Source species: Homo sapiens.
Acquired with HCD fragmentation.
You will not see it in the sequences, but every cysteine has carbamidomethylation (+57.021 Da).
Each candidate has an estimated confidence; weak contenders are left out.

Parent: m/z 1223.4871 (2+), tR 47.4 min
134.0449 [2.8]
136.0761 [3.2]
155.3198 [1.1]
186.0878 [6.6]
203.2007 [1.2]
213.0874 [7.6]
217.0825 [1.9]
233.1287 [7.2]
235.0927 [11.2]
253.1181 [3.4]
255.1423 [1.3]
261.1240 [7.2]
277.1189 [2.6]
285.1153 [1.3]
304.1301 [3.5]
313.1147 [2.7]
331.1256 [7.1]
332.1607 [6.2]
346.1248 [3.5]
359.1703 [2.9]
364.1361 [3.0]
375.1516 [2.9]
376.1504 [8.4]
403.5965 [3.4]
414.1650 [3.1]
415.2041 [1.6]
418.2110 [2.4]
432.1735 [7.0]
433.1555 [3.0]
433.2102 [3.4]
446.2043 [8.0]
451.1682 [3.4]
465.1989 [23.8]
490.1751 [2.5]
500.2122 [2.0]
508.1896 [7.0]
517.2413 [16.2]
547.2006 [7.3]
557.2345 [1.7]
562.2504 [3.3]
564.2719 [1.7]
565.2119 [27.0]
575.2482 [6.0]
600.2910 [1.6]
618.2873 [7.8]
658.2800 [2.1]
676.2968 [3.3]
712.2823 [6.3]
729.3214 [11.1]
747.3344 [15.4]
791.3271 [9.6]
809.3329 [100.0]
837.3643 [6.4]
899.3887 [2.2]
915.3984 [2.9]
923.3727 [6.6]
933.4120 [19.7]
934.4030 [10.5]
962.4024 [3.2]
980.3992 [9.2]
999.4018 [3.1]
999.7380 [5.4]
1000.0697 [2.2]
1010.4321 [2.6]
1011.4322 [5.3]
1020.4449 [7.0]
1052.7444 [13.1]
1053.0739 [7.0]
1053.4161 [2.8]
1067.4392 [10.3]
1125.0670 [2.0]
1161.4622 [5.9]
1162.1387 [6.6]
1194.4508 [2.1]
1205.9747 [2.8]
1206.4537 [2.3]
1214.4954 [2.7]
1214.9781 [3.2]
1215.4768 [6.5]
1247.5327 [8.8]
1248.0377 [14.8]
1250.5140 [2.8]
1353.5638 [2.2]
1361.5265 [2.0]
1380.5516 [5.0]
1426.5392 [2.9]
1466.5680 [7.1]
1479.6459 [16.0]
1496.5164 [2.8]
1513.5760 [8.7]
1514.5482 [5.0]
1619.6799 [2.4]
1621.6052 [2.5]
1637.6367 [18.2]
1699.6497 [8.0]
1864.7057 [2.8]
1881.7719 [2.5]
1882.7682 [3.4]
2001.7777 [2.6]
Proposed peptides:
  GQPYATEWSDDESGNPFGGSETN(deam)	very strong, 99%
Mass error: +3.3 ppm
Matched intensity: 68%
Cleavages seen: 18 of 22
Precursor neutral mass: 2444.960 Da
What each peak is: 134.0449 is y1; 136.0761 is imm Y; 186.0878 is b2; 217.0825 is y2-H2O; 233.1287 is internal-PY-CO; 235.0927 is y2; 255.1423 is a3; 261.1240 is internal-PY; 331.1256 is internal-GGSE; 332.1607 is internal-PYA; 346.1248 is y3-H2O; 359.1703 is internal-NPF; 364.1361 is y3; 375.1516 is internal-GSET; 418.2110 is a4; 433.1555 is y4-H2O; 433.2102 is internal-PYAT; 446.2043 is b4; 451.1682 is y4; 465.1989 is internal-YATE; 490.1751 is y5-H2O; 500.2122 is b5-NH3; 508.1896 is y5; 517.2413 is b5; 547.2006 is y6-H2O; 562.2504 is internal-PYATE; 565.2119 is y6; 575.2482 is internal-PFGGSE; 618.2873 is b6; 712.2823 is y7; 729.3214 is b7-H2O; 747.3344 is b7; 791.3271 is y8-H2O; 809.3329 is y8; 915.3984 is b8-H2O; 923.3727 is y9; 933.4120 is b8; 980.3992 is y10; 1020.4449 is b9; 1067.4392 is y11; 1214.9781 is parent-NH3++; 1215.4768 is parent-NH3++ iso1; 1361.5265 is b12-H2O; 1426.5392 is y14; 1466.5680 is b13; 1513.5760 is y15; 1637.6367 is b15; 1699.6497 is y16; 1881.7719 is b17; 1882.7682 is b17 iso1